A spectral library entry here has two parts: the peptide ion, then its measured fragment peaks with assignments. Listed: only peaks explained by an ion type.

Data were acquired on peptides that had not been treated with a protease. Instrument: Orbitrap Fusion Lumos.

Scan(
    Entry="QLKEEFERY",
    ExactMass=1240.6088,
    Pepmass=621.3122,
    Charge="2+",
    peak_list=[(136.08,4,"immonium Y"),(182.08,3,"y(1)"),(214.15,11,"a(2)"),(224.14,10,"b(2)-H2O"),(242.15,3,"b(2)"),(321.15,2,"y(2)-NH3"),(338.18,4,"y(2)"),(352.23,3,"b(3)-H2O"),(467.22,4,"y(3)"),(481.27,2,"b(4)-H2O"),(482.26,8,"b(4)-NH3"),(492.22,3,"y(7)-NH3++"),(521.77,3,"b(8)-H2O++"),(557.28,3,"y(8)++"),(611.30,2,"b(5)-NH3"),(612.80,27,"precursor-NH3++"),(614.29,4,"y(4)"),(725.33,3,"y(5)-H2O"),(743.33,31,"y(5)"),(854.37,5,"y(6)-H2O"),(872.38,71,"y(6)"),(983.43,3,"y(7)-NH3"),(1000.47,100,"y(7)"),(1043.52,9,"b(8)-NH3"),(1113.55,5,"y(8)")]
)
Probability: 0.99

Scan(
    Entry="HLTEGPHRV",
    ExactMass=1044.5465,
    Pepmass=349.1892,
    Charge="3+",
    peak_list=[(102.05,7,"immonium E"),(110.07,100,"immonium H"),(206.13,7,"y(3)++"),(223.15,25,"a(2)"),(251.15,40,"b(2)"),(274.19,16,"y(2)"),(338.68,6,"y(6)-H2O++"),(352.19,12,"b(3)"),(411.24,34,"y(3)"),(508.30,28,"y(4)"),(565.32,37,"y(5)"),(694.36,11,"y(6)"),(795.40,10,"y(7)")]
)
Probability: 0.99

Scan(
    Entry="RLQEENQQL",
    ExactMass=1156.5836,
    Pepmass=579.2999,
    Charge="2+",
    peak_list=[(101.07,7,"immonium Q"),(102.05,3,"immonium E"),(132.10,4,"y(1)"),(226.08,5,"int. EN-H2O"),(242.15,15,"y(2)-H2O"),(242.20,1,"a(2)"),(243.11,5,"int. NQ"),(243.13,14,"y(2)-NH3"),(244.09,3,"int. EN"),(257.12,3,"int. QQ"),(260.16,7,"y(2)"),(270.19,11,"b(2)"),(319.67,2,"b(5)-H2O++"),(355.12,2,"int. EEN-H2O"),(370.21,3,"y(3)-H2O"),(370.25,2,"a(3)"),(371.17,2,"int. NQQ"),(371.19,3,"y(3)-NH3"),(373.13,2,"int. EEN"),(376.69,3,"b(6)-H2O++"),(381.22,1,"b(3)-NH3"),(398.25,34,"b(3)"),(440.72,4,"b(7)-H2O++"),(499.30,4,"a(4)"),(510.27,3,"b(4)-NH3"),(527.29,28,"b(4)"),(628.34,6,"a(5)"),(638.32,6,"b(5)-H2O"),(656.33,56,"b(5)"),(742.39,5,"a(6)"),(752.37,2,"b(6)-H2O"),(753.35,15,"b(6)-NH3"),(770.38,72,"b(6)"),(870.44,30,"a(7)"),(880.42,2,"b(7)-H2O"),(881.41,15,"b(7)-NH3"),(898.44,100,"b(7)"),(998.50,4,"a(8)"),(1009.47,15,"b(8)-NH3"),(1026.49,23,"b(8)")]
)
Probability: 0.99

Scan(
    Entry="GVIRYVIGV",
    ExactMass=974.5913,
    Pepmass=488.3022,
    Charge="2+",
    peak_list=[(118.09,17,"y(1)"),(129.10,45,"a(2)"),(136.08,4,"immonium Y"),(157.10,7,"b(2)"),(171.11,5,"int. IG"),(175.11,45,"y(2)"),(263.14,1,"int. YV"),(270.18,1,"b(3)"),(288.19,6,"y(3)"),(295.18,2,"b(5)++"),(344.71,3,"b(6)++"),(409.25,2,"b(4)-NH3"),(426.28,10,"b(4)"),(561.35,5,"a(5)"),(589.34,21,"b(5)"),(660.42,78,"a(6)"),(688.41,93,"b(6)"),(706.42,7,"y(6)"),(773.50,71,"a(7)"),(801.50,100,"b(7)"),(819.51,29,"y(7)"),(830.53,6,"a(8)"),(858.52,54,"b(8)")]
)
Probability: 0.99

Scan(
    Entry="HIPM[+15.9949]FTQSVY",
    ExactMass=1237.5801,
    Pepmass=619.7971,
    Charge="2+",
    peak_list=[(101.07,3,"immonium Q"),(110.07,11,"immonium H"),(120.08,12,"immonium F"),(136.08,20,"immonium Y"),(159.11,6,"int. SV-CO"),(182.08,29,"y(1)"),(187.11,5,"int. SV"),(223.15,18,"a(2)"),(251.15,29,"b(2)"),(281.15,4,"y(2)"),(363.17,14,"b(6)-H2O++"),(392.16,6,"int. PM[+15.9949]F"),(479.72,7,"b(8)++"),(495.24,11,"b(4)"),(642.31,7,"b(5)"),(725.34,8,"b(6)-H2O"),(743.35,33,"b(6)"),(871.41,13,"b(7)"),(940.43,100,"b(8)-H2O"),(958.44,25,"b(8)"),(1039.50,10,"b(9)-H2O")]
)
Probability: 0.99

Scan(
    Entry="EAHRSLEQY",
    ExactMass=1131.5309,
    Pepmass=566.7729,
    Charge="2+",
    peak_list=[(101.07,11,"immonium Q"),(102.05,4,"a(1)"),(110.07,10,"immonium H"),(136.08,22,"immonium Y"),(173.09,10,"a(2)"),(173.13,4,"int. SL-CO"),(182.08,29,"y(1)"),(201.09,2,"b(2)"),(201.12,3,"int. SL"),(240.10,7,"int. EQ-H2O"),(258.11,4,"int. EQ"),(282.14,5,"b(5)-H2O++"),(291.14,2,"b(5)++"),(292.13,25,"y(2)-H2O"),(293.11,27,"y(2)-NH3"),(310.14,9,"y(2)"),(320.13,6,"b(3)-H2O"),(338.14,5,"b(3)"),(347.68,8,"b(6)++"),(398.21,3,"y(6)++"),(412.21,24,"b(7)++"),(422.15,8,"y(3)-NH3"),(439.18,2,"y(3)"),(466.73,17,"y(7)++"),(493.74,4,"y(8)-NH3++"),(494.24,10,"b(4)"),(494.28,3,"int. HRSL"),(502.25,4,"y(8)++"),(557.77,19,"precursor-H2O++"),(563.27,4,"b(5)-H2O"),(581.28,8,"b(5)"),(666.36,12,"a(6)"),(676.35,35,"b(6)-H2O"),(694.36,31,"b(6)"),(777.39,5,"y(6)-H2O"),(778.37,6,"y(6)-NH3"),(795.40,35,"y(6)"),(805.39,95,"b(7)-H2O"),(823.40,100,"b(7)"),(915.43,31,"y(7)-NH3"),(923.46,21,"a(8)"),(932.46,26,"y(7)"),(933.45,77,"b(8)-H2O"),(934.44,6,"b(8)-NH3"),(951.46,80,"b(8)"),(1132.54,52,"precursor")]
)
Probability: 0.99